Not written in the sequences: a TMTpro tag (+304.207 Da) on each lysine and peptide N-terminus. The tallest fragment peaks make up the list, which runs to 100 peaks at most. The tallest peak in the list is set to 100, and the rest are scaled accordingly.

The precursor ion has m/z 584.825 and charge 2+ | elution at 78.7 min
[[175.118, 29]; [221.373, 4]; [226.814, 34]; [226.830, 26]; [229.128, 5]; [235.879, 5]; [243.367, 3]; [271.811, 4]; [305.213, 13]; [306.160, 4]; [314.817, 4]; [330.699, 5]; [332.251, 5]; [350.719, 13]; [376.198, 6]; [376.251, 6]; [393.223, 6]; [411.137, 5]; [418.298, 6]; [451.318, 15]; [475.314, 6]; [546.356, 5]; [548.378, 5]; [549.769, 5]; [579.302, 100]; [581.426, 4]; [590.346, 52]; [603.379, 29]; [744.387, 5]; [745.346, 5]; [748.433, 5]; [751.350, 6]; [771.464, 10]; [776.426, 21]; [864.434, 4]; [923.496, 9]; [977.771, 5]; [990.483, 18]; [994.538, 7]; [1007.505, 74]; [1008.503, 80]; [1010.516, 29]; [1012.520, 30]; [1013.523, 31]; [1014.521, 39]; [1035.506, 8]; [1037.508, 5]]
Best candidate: LGDWFAR
Confidence: 99%
Modified residues: only the fixed ones
Matched intensity: 34%
Bonds covered: 6 of 6
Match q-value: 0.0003
Observed mass: 1167.635 Da
Order taken from the database: none
Ions assigned: y(1) (175.118); y(2)-NH3 (229.128); cleaved tag (305.213); y(3)-NH3 (376.198); y(3) (393.223); b(1) (418.298); b(2) (475.314); y(4) (579.302); b(3) (590.346); a(4) (748.433); y(6) (751.350); b(4) (776.426); b(5) (923.496); b(6) (994.538)

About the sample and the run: Cleavage enzyme: trypsin. Run on Orbitrap Fusion Lumos.